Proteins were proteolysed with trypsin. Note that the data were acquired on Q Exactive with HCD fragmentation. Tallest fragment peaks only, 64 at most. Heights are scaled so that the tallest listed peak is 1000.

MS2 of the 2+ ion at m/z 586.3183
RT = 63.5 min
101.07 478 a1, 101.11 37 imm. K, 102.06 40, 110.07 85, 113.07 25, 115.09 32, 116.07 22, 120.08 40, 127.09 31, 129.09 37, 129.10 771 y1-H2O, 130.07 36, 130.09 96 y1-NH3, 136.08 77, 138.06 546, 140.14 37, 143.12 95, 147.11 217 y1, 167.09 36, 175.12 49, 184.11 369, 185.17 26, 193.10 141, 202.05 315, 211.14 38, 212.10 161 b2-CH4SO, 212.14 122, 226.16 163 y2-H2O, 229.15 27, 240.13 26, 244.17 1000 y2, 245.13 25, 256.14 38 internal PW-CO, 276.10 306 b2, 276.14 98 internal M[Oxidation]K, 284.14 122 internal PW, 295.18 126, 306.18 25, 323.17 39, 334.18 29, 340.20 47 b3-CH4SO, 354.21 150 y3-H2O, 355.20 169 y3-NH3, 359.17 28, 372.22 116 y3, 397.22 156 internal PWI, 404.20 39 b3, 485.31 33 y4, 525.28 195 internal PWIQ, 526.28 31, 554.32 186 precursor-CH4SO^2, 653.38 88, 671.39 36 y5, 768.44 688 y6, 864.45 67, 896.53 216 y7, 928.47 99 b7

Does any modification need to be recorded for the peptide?
Yes, this peptide has carbamidomethylation on the N-terminus and oxidation on M2.

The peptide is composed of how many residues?
Peptide length = 9 residues.

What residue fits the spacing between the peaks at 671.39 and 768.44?
The spacing comes out at 97.05. That corresponds to proline (P), residue mass 97.05.

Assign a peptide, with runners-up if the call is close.
- [Carbamidomethyl]-AM[Oxidation]KPWIQPK (very likely, 90%)

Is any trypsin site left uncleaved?
Count: 0.

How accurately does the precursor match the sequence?
Calculated m/z: 586.3183; error: +0.1 ppm.

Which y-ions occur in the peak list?
y1, y2, y3, y4, y5, y6 and y7.

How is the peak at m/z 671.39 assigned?
Peak m/z 671.39 -> y5: the last 5 residues (WIQPK), charge 1+.